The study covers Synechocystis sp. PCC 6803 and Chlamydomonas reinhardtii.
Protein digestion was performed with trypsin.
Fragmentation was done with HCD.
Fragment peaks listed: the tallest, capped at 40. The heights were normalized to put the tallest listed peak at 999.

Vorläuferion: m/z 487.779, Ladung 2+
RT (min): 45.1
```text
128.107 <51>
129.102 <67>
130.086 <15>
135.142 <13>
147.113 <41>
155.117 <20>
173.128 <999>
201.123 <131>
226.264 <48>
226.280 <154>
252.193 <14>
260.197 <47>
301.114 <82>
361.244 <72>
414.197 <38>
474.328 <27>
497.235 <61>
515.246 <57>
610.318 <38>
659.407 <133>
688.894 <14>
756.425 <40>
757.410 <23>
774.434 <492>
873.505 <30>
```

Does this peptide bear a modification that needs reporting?
Negative.

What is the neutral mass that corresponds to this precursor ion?
973.543 Da, found by subtracting 1.00728 from the m/z and multiplying the difference by 2.

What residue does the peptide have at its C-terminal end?
Residue: lysine (K).

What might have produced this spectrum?
TVDGQLTLK
Chance of being right: 99%
Next best: none found

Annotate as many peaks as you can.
{"129.102": "y1-H2O", "130.086": "y1-NH3", "147.113": "y1", "173.128": "a2", "201.123": "b2", "260.197": "y2", "301.114": "int DGQ", "361.244": "y3", "414.197": "int DGQL", "474.328": "y4", "659.407": "y6", "756.425": "y7-H2O", "757.410": "y7-NH3", "774.434": "y7", "873.505": "y8"}

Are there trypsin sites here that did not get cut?
Zero missed sites.

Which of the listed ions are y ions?
y1, y2, y3, y4, y6, y7 and y8.

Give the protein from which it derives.
DNA-directed RNA polymerase subunit (rpoC1, A0A218N8D6, Chlamydomonas reinhardtii), residues 1375 to 1383.